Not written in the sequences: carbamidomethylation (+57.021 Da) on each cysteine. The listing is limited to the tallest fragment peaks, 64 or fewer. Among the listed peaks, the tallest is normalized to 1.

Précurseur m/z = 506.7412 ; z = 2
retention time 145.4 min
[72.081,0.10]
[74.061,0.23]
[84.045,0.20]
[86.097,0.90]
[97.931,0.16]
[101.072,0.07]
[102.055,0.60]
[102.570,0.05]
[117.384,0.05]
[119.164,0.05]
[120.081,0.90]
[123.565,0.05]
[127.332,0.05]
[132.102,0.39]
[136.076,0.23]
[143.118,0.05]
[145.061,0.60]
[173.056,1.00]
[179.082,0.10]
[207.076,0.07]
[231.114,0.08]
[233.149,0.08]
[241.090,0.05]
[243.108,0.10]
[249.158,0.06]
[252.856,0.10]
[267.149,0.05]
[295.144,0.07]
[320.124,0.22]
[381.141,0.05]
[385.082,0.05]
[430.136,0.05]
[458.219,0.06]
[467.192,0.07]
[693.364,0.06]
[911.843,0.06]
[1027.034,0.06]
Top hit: (+43.01)-EFFANQTL
Confidence: 90%
Molecular formula: C46H65N11O15
Explained intensity: 77%
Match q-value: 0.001
Source protein: Ferrochelatase (NEMVEDRAFT_v1g186132, A7S629)
Protein positions: 400-407
Taxon: Nematostella vectensis
Neutral mass: 1011.468 Da
Peak labels: 132.10 -> y1 +L | 233.15 -> y2 +T | 173.06 -> b1 +(+43.01)-E | 320.12 -> b2 +F | 467.19 -> b3 +F | 145.06 -> a1 | 243.11 -> internal NQ | 267.15 -> internal FF-CO | 295.14 -> internal FF | 74.06 -> T immonium | 84.05 -> E-H2O immonium | 86.10 -> L/I immonium | 101.07 -> Q immonium | 102.06 -> E immonium | 120.08 -> F immonium

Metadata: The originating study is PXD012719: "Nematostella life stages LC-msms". Sample species: Nematostella vectensis. The proteins had been digested by trypsin. Instrument and fragmentation method: Q Exactive, HCD.